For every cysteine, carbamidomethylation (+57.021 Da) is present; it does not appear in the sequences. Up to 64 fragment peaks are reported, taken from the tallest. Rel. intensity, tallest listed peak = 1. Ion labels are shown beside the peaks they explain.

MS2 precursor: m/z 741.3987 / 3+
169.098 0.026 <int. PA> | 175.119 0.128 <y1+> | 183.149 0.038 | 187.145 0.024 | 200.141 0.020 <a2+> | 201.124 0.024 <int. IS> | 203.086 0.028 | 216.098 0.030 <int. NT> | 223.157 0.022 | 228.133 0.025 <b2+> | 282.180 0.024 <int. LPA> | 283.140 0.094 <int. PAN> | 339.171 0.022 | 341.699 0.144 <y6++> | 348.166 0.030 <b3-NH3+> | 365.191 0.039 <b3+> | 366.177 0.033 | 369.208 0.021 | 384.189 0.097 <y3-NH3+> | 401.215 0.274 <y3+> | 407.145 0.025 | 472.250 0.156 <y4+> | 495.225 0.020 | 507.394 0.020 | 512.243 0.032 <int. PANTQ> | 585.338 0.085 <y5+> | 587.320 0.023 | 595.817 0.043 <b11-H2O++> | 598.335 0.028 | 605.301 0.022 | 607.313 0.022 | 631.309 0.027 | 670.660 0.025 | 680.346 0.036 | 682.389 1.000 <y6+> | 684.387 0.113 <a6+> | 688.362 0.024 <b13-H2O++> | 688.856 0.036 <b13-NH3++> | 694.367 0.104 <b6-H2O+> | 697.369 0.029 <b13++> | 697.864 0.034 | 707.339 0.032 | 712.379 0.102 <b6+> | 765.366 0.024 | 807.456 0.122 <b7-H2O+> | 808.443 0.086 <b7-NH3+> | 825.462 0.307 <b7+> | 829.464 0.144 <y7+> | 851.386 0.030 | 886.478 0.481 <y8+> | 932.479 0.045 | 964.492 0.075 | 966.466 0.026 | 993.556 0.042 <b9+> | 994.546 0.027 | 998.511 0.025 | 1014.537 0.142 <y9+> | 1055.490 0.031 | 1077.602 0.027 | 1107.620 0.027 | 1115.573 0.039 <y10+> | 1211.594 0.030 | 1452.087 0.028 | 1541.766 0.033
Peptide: QVHISFLPANTQGFPLAPER
Est. probability: 99%
Other candidates: none in contention
PTMs: none
Molecular formula: C102H156N28O28
Calculated monoisotopic mass: 2221.1644 Da
Bond coverage: 14 of 19
Measured neutral mass: 2221.174 Da

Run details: The sample derives from Homo sapiens. Sample details: treatment: SP1 motif DNA; method: label-free. Peptides were generated by digestion with trypsin. Method used for fragmentation: HCD.